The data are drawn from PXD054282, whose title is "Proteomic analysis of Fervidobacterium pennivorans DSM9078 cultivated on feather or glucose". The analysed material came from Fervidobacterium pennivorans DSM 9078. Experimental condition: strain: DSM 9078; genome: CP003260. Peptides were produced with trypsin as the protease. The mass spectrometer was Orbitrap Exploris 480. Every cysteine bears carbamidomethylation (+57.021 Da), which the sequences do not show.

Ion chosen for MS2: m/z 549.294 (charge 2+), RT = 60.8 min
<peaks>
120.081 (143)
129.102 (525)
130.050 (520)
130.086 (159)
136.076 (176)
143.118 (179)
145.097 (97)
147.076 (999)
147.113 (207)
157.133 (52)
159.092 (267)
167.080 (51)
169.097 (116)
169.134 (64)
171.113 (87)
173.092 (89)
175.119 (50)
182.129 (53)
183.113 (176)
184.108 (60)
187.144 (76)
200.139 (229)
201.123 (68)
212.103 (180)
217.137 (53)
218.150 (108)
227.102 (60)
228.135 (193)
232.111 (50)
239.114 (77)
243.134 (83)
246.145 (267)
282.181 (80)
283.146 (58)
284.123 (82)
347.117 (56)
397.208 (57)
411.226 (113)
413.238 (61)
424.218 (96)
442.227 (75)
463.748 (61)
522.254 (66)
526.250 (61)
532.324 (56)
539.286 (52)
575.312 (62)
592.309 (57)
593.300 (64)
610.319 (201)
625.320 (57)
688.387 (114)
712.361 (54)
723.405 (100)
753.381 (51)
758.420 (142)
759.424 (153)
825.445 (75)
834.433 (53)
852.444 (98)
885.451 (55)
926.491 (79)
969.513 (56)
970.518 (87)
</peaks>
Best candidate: QVVDPAIEVQ (prob. 0.99)
Mods: none
Molecular formula: C48H80N12O17
Calculated monoisotopic mass: 1096.5764 Da
Explained intensity: 44%
Organism: Fervidobacterium pennivorans
Interpreted peaks: 130.050 y1-NH3 | 147.076 y1 | 200.139 a2 | 228.135 b2 | 246.145 y2 | 282.181 int(PAI) | 284.123 int(DPA) | 397.208 int(DPAI) | 411.226 int(VVDP) | 413.238 int(AIEV) | 424.218 b4-H2O | 442.227 b4 | 522.254 b5-NH3 | 539.286 b5 | 592.309 b6-H2O | 593.300 b6-NH3 | 610.319 b6 | 723.405 b7 | 753.381 y7-H2O | 834.433 b8-H2O | 852.444 b8 | 969.513 y9